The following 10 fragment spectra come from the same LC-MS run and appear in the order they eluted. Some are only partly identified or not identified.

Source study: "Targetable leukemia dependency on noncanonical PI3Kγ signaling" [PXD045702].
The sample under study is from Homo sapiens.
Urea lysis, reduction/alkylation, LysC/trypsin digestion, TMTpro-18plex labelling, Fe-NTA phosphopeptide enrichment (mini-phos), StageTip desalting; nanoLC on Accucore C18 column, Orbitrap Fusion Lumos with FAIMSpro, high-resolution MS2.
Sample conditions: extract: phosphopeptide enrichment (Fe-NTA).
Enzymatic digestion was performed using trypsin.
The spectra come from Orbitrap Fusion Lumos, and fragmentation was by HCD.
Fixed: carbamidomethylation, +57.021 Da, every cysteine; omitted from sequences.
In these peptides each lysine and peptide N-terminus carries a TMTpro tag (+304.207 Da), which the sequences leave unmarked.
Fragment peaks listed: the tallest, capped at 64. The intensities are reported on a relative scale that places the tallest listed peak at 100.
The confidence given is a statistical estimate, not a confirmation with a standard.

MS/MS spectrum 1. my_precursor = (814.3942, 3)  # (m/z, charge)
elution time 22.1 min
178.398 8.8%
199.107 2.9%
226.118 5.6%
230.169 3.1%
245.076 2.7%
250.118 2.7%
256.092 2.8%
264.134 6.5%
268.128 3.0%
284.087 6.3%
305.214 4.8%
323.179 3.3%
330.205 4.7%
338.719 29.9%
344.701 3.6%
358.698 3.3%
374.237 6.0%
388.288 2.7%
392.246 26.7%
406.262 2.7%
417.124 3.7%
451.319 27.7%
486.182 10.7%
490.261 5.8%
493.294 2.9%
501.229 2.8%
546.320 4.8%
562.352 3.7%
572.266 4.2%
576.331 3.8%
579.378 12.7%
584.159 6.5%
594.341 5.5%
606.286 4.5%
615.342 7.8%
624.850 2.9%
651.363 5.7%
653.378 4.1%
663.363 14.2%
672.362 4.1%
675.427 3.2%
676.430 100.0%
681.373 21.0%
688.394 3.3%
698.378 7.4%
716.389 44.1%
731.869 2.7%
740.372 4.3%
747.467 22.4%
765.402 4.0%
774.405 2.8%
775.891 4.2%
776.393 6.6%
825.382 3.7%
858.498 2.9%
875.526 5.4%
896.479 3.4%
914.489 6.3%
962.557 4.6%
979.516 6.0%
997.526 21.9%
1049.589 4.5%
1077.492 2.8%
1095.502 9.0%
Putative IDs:
1. SPGS(+79.97)TPTT(+79.97)PTSSQAPQK as its M+1 isotope 0.60
2. SPGST(+79.97)PTT(+79.97)PTSSQAPQK as its M+1 isotope 0.35
The peaks do not settle the modification site.
Protein's organism: Homo sapiens | Observed mass: 2440.161 Da (M+1 peak)
Annotated peaks, assuming the first:
mz,ion
676.430,y3
716.389,b5-H3PO4
338.719,y3(2+)
451.319,y1
392.246,b1
747.467,y4
579.378,y2
1095.502,b8-H3PO4
615.342,b4-H3PO4
914.489,b7-H3PO4
374.237,y4(2+)
226.118,int. PQ
875.526,y5
305.214,intact tag
546.320,b3
330.205,y3-NH3(2+)
962.557,y6
1049.589,y7
572.266,int. PTSSQA
562.352,y2-NH3
858.498,y5-NH3
199.107,int. TP
501.229,int. PTSSQ

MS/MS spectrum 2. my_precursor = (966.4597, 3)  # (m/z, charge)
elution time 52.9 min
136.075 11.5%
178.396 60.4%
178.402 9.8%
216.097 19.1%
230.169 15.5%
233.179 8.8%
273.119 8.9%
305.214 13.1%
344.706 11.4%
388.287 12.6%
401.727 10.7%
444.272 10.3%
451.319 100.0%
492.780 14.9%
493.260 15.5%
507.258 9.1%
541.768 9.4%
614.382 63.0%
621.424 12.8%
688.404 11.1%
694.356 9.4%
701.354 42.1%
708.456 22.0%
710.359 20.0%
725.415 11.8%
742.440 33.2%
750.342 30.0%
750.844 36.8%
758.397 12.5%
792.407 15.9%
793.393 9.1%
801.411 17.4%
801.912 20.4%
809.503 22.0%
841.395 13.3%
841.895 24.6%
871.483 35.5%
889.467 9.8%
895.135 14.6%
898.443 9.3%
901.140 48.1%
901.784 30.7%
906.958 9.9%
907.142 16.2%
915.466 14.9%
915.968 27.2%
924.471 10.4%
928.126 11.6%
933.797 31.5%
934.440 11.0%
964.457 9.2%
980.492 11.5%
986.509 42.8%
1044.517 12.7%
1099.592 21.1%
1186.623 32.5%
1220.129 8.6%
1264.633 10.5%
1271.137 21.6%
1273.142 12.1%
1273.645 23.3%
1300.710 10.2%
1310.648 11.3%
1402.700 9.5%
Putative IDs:
1. RTGS(+79.97)NIS(+79.97)GASSDISLDEQYK as its M+1 isotope 0.70
2. RT(+79.97)GSNIS(+79.97)GASSDISLDEQYK as its M+1 isotope 0.15
The peaks do not settle the modification site.
Protein's organism: Homo sapiens | Observed mass: 2896.357 Da (M+1 peak)
Annotated peaks, assuming the first:
mz,ion
451.319,y1
614.382,y2
986.509,y5
750.844,b12-H3PO4(2+)+i
871.483,y4
742.440,y3
1186.623,y7
750.342,b12-H3PO4(2+)
1099.592,y6
216.097,int. GAS
305.214,intact tag
725.415,y3-NH3
136.075,immonium Y
344.706,b4-H3PO4(2+)
688.404,b4-H3PO4
401.727,b5-H3PO4(2+)
541.768,b7-H3PO4(2+)
964.457,b16-H3PO4(2+)
507.258,b6(2+)

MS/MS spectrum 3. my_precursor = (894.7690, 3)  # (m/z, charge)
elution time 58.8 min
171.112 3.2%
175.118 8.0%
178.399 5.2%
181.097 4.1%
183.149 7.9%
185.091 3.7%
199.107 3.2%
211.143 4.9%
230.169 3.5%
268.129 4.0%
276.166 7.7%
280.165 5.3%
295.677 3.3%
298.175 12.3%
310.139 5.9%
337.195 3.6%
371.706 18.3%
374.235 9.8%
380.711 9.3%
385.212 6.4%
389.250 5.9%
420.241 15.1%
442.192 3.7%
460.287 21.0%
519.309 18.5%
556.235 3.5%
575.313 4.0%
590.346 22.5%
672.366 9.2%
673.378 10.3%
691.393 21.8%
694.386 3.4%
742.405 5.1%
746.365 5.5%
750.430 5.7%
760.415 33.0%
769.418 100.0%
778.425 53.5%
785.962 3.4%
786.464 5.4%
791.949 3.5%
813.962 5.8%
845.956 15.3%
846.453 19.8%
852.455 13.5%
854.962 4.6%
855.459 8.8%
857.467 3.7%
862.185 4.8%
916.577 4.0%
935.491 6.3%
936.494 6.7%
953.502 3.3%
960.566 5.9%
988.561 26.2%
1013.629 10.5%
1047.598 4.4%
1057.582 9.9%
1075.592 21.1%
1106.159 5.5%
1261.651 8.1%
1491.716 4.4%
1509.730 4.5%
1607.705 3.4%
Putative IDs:
1. DVATSPISPTENNTT(+79.97)PPDALTR as its M+1 isotope 0.35
2. DVATSPISPTEN(+0.98)NTT(+79.97)PPDALTR 0.30
3. DVATSPISPTENN(+0.98)TT(+79.97)PPDALTR 0.30
The 1 Da shift has two readings: isotope or deamidation.
Protein's organism: Homo sapiens | Observed mass: 2681.285 Da (M+1 peak)
Annotated peaks, assuming the first:
mz,ion
769.418,y7
778.425,b5
760.415,b5-H2O
988.561,b7
590.346,b3
691.393,b4
1075.592,b8
460.287,y4
519.309,b2
420.241,b1
852.455,y8-H3PO4
298.175,int. SPI
673.378,b4-H2O
1057.582,b8-H2O
672.366,y6
175.118,y1
183.149,int. PI-CO
276.166,y2
385.212,y7(2+)
310.139,int. PPD
389.250,y3
960.566,a7
750.430,a5
280.165,int. SPI-H2O
211.143,int. PI
1047.598,a8
181.097,int. PT-H2O
575.313,y5
442.192,int. PTEN
857.467,b6-H2O
185.091,int. SP
556.235,int. PTENN
953.502,y9-H3PO4
199.107,int. PT
171.112,int. VA

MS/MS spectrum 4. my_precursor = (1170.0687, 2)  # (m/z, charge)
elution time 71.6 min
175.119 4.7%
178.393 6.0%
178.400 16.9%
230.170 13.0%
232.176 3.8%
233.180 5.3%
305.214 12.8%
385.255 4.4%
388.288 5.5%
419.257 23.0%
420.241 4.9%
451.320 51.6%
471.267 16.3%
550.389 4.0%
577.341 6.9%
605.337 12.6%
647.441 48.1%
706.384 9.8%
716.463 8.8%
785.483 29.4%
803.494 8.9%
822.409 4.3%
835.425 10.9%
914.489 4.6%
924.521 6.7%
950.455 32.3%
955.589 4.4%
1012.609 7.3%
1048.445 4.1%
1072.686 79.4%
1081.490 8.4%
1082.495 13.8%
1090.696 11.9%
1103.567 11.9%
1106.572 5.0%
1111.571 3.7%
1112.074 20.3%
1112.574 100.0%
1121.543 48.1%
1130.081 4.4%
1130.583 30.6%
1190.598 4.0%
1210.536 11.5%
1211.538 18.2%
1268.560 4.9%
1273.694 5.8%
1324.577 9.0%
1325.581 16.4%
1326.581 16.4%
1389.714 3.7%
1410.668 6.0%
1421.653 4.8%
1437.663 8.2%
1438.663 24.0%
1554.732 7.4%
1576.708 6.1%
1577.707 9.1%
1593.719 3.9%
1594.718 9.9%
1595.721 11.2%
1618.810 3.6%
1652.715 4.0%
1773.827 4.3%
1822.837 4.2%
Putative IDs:
1. NWTEDMEGGISS(+79.97)PVK as its M+1 isotope 0.95
Elemental formula: C86[13C]14H159N20[15N]4O35PS | Calculated monoisotopic mass: 2337.1209 Da | Share of listed intensity explained: 54% | Protein's organism: Homo sapiens | Observed mass: 2338.123 Da (M+1 peak)
Annotated peaks:
mz,ion
1112.574,y8-NH3+i
451.320,y1
647.441,y3
950.455,b5
1438.663,b10+i
419.257,b1
1211.538,b7+i
1326.581,b9+2i
1325.581,b9+i
1082.495,b6+i
305.214,intact tag
605.337,b2
1210.536,b7
1595.721,b12-H3PO4+2i
835.425,b4
1594.718,b12-H3PO4+i
706.384,b3
1324.577,b9
803.494,y5-H3PO4
716.463,y4-H3PO4
1081.490,b6
1437.663,b10
577.341,a2
550.389,y2
1593.719,b12-H3PO4
1111.571,y8-NH3

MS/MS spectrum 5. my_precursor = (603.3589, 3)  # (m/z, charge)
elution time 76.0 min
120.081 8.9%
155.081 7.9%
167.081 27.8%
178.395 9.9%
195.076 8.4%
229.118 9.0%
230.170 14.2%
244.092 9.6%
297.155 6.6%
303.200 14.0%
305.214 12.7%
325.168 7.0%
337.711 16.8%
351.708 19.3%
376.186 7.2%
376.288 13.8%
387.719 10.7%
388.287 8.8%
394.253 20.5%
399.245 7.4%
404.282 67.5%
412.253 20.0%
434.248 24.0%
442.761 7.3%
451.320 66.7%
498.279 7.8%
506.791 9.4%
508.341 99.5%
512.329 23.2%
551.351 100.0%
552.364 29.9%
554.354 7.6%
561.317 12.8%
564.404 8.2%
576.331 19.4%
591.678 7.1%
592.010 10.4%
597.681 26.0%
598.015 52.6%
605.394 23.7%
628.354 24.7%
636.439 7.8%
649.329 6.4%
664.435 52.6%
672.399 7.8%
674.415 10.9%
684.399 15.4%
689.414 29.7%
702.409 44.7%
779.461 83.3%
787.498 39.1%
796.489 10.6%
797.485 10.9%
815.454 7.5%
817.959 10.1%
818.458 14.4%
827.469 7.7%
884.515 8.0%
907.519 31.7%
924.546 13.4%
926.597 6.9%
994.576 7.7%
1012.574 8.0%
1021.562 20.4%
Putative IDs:
1. VFIDQNLS(-18.01)PGK 0.90
Elemental formula: C71[13C]14H136N16[15N]4O22 | Calculated monoisotopic mass: 1807.0489 Da | Share of listed intensity explained: 65% | Protein's organism: Homo sapiens | Observed mass: 1807.055 Da
Annotated peaks:
mz,ion
551.351,b2
508.341,y2
779.461,b4
404.282,b1
451.320,y1
664.435,b3
598.015,precursor-NH3(3+)+i
787.498,y5
907.519,b5
167.081,int. S(-18.01)P
597.681,precursor-NH3(3+)
605.394,y3
394.253,y5(2+)
1021.562,b6
337.711,y4(2+)
303.200,y3(2+)
376.288,a1
305.214,intact tag
674.415,y4
244.092,int. DQ
506.791,y7-NH3(2+)
229.118,int. ID
120.081,immonium F
884.515,y6-NH3
1012.574,y7-NH3
155.081,int. PG
636.439,a3
442.761,y6-NH3(2+)
376.186,int. FID
297.155,int. NLS(-18.01)

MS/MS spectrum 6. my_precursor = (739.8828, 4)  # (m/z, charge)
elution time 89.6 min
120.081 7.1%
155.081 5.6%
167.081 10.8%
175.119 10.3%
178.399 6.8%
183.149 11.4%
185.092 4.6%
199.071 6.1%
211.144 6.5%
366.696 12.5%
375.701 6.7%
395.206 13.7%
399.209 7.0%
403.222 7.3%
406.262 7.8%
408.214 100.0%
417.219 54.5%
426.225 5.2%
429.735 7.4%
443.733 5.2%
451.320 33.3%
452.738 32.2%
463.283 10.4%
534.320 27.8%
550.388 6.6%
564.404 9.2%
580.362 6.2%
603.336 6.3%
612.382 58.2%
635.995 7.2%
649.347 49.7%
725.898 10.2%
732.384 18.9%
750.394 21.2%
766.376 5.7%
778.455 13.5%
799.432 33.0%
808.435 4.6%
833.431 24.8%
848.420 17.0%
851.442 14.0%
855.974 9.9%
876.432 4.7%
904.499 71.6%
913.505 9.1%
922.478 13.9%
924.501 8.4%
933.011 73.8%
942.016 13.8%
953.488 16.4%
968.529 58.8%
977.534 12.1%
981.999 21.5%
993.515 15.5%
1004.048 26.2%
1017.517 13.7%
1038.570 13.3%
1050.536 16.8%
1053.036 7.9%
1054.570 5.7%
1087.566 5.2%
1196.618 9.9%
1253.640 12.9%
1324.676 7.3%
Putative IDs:
1. TGADTTAAGPLFQQRPYPS(+79.97)PGAVLR as its M+1 isotope 0.99
Elemental formula: C122[13C]7H205N34[15N]2O41P | Calculated monoisotopic mass: 2954.4976 Da | Share of listed intensity explained: 63% | Protein's organism: Homo sapiens | Observed mass: 2955.502 Da (M+1 peak)
Annotated peaks:
mz,ion
933.011,y17-H3PO4(2+)
904.499,y16-H3PO4(2+)
968.529,y18-H3PO4(2+)
612.382,y6
649.347,b4
799.432,y14-H3PO4(2+)
534.320,b3
1004.048,y19-H3PO4(2+)
833.431,b6-H2O
981.999,y17(2+)
750.394,b5
732.384,b5-H2O
848.420,y14(2+)
1050.536,b9
953.488,y16(2+)
993.515,b8
851.442,b6
922.478,b7
1017.517,y18(2+)
778.455,y8-H3PO4
1038.570,y10-H3PO4
183.149,int. PL-CO
463.283,b2
175.119,y1
725.898,y13-H3PO4(2+)
855.974,y15-H3PO4(2+)
1053.036,y19(2+)
406.262,b1
635.995,y16(3+)
120.081,immonium F
211.144,int. PL
1054.570,y20-H3PO4(2+)
766.376,y13-NH3(2+)
155.081,int. GP
876.432,y8

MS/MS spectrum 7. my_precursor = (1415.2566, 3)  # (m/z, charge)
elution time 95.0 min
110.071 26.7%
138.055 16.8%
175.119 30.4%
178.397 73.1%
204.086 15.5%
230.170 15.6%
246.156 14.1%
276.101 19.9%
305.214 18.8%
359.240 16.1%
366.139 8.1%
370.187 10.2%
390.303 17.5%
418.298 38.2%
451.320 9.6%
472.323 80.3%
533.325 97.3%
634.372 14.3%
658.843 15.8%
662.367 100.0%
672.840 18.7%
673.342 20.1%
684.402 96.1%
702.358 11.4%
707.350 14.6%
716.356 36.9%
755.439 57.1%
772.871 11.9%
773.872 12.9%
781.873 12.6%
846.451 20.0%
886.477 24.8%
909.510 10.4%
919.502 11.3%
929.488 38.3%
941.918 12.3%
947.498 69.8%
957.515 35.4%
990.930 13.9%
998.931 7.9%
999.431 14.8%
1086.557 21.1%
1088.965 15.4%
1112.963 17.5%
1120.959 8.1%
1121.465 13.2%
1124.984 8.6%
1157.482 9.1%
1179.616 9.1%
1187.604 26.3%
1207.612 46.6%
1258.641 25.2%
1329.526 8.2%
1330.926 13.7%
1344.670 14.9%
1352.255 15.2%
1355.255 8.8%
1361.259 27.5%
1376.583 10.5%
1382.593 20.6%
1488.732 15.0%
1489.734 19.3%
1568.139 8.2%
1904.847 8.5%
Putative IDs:
1. IDEPSTPYHSMM(+15.99)GDDEDACS(+79.97)DTEATEAMAPDILAR as its M+2 isotope 0.85
2. IDEPSTPYHSM(+15.99)MGDDEDACS(+79.97)DTEATEAMAPDILAR as its M+2 isotope 0.10
The peaks do not settle the modification site.
Elemental formula: C164[13C]7H267N42[15N]2O71PS4 | Calculated monoisotopic mass: 4240.7431 Da | Share of listed intensity explained: 73% | Protein's organism: Homo sapiens | Observed mass: 4242.748 Da (M+2 peak)
Annotated peaks, assuming the first:
mz,ion
662.367,b3
533.325,b2
684.402,y6
472.323,y4
947.498,b6
755.439,y7
1207.612,b8
929.488,b6-H2O
418.298,b1
716.356,b10(2+)
957.515,y9
175.119,y1
110.071,immonium H
1187.604,y11
1258.641,y12
886.477,y8
1086.557,y10
673.342,b9(2+)+i
846.451,b5
1489.734,y14+i
305.214,intact tag
672.840,b9(2+)
390.303,a1
359.240,y3
1488.732,y14
1344.670,b9
999.431,b15(2+)+i
707.350,b10-H2O(2+)
634.372,a3
246.156,y2
1121.465,b17(2+)+i
781.873,b11(2+)
772.871,b11-H2O(2+)
919.502,a6
1179.616,a8
1120.959,b17(2+)
998.931,b15(2+)

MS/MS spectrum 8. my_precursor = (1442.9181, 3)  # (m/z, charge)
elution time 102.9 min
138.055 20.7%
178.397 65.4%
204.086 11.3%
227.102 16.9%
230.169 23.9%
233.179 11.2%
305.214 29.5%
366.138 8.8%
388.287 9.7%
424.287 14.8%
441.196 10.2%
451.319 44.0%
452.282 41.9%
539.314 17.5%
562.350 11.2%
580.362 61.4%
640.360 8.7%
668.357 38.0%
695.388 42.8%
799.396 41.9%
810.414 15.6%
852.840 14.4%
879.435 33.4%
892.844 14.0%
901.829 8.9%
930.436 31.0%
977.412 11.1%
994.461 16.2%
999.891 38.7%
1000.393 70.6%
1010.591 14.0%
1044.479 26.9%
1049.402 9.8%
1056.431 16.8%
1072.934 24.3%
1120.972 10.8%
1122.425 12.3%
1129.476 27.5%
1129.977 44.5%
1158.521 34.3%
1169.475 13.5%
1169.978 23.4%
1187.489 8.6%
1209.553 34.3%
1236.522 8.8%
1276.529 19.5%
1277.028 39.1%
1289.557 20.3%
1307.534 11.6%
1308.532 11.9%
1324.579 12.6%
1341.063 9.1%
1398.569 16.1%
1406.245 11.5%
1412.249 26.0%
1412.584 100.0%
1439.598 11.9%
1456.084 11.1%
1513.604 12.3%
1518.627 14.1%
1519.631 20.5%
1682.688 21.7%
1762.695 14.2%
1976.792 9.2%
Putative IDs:
1. FSEMMNNMGGDEDVDLP(+15.99)EVDGADDDSQDS(+79.97)DDEK as its M+1 isotope 0.85
2. FSEMMNNM(+15.99)GGDEDVDLPEVDGADDDSQDS(+79.97)DDEK as its M+1 isotope 0.10
The peaks do not settle the modification site.
Elemental formula: C158[13C]14H264N39[15N]4O78PS3 | Calculated monoisotopic mass: 4324.7264 Da | Share of listed intensity explained: 47% | Protein's organism: Homo sapiens | Observed mass: 4325.732 Da (M+1 peak)
Annotated peaks, assuming the first:
mz,ion
580.362,y2
451.319,y1
695.388,y3
452.282,b1
799.396,b4
668.357,b3
1158.521,b7
1209.553,y8-H3PO4
879.435,y5-H3PO4
930.436,b5
305.214,intact tag
1044.479,b6
1682.688,y13-H3PO4
1519.631,b11+i
1289.557,b8
539.314,b2
994.461,y6-H3PO4
810.414,y4
424.287,a1
1762.695,b13
1518.627,b11
1324.579,y9-H3PO4
1439.598,y10-H3PO4
1308.532,y8+i
1307.534,y8
562.350,y2-H2O
977.412,y5
1976.792,b15
640.360,a3

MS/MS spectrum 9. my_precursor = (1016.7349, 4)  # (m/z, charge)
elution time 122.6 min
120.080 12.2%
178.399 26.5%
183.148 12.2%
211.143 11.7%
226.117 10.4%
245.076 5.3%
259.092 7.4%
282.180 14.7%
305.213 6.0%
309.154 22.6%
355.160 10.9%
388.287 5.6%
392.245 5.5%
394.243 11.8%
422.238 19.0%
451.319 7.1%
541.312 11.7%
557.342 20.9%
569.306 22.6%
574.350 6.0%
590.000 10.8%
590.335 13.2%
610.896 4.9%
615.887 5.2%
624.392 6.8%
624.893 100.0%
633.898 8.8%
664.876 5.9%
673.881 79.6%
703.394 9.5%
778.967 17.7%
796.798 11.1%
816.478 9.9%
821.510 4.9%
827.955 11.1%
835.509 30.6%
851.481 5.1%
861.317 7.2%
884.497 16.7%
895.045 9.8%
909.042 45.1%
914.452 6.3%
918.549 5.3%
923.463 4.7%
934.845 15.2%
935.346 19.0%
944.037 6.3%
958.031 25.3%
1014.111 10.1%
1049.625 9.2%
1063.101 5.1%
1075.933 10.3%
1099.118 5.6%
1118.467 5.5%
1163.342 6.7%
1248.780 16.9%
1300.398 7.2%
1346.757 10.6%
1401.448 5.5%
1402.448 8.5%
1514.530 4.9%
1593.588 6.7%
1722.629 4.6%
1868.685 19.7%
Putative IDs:
1. SIS(+79.97)EIKPPNLFPLAPQEITHCHDEDDDEE 0.95
Elemental formula: C161[13C]14H270N39[15N]4O63PS | Calculated monoisotopic mass: 4062.9055 Da | Share of listed intensity explained: 75% | Protein's organism: Homo sapiens | Observed mass: 4062.910 Da | Specificity: one end was not made by the enzyme
Annotated peaks:
mz,ion
624.893,b6-H3PO4(2+)
673.881,b6(2+)
909.042,b11-H3PO4(2+)
835.509,b10-H3PO4(2+)
958.031,b11(2+)
569.306,int. PPNLF
309.154,int. PPN
1868.685,y15
935.346,y15(2+)+i
422.238,int. PPNL
778.967,b9-H3PO4(2+)
1248.780,b6-H3PO4
884.497,b10(2+)
934.845,y15(2+)
282.180,int. PLA
183.148,int. PL-CO
120.080,immonium F
211.143,int. PL
827.955,b9(2+)
355.160,int. PQE
1346.757,b6
226.117,int. PQ
1014.111,b13-H3PO4(2+)
816.478,b5-H3PO4
703.394,b4-H3PO4
1049.625,b14-H3PO4(2+)
1402.448,y11+i
259.092,y2-H2O
1300.398,y10
1163.342,y9
914.452,b5
305.213,intact tag
574.350,b3-H3PO4
664.876,b6-H2O(2+)
1401.448,y11
392.245,b1
245.076,int. DE
1063.101,b13(2+)
1514.530,y12

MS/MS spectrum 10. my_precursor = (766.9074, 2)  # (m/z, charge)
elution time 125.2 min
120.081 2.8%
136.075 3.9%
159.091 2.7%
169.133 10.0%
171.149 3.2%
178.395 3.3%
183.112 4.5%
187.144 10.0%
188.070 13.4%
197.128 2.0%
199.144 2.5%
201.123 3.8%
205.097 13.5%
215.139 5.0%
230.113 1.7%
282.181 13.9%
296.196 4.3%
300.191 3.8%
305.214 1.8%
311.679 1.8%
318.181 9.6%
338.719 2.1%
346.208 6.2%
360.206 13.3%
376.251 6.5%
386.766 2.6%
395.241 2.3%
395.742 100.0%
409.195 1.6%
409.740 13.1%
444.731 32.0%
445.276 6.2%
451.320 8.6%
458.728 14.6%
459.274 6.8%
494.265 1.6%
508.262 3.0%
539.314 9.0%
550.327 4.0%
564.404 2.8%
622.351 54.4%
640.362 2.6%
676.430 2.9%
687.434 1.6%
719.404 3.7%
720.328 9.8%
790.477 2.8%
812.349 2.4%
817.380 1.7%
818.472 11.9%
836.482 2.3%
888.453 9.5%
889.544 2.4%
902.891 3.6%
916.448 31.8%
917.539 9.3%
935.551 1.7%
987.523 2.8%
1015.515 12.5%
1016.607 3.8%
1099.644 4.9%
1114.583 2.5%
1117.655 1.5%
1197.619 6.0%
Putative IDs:
1. AYT(+79.97)PVVVTLW 0.99
Elemental formula: C65[13C]7H111N12[15N]2O20P | Calculated monoisotopic mass: 1531.8012 Da | Share of listed intensity explained: 42% | Protein's organism: Homo sapiens | Observed mass: 1531.800 Da | Specificity: one end was not made by the enzyme
Annotated peaks:
mz,ion
622.351,b3-H3PO4
916.448,b5
282.181,int. VVT-H2O
205.097,y1
1015.515,b6
818.472,b5-H3PO4
720.328,b3
318.181,y2
888.453,a5
917.539,b6-H3PO4
539.314,b2
376.251,b1
1197.619,b8-H2O
296.196,int. PVV
136.075,immonium Y
1016.607,b7-H3PO4
300.191,int. VVT
719.404,b4-H3PO4
987.523,a6
159.091,immonium W
1114.583,b7
305.214,intact tag
817.380,b4
1117.655,b8-H3PO4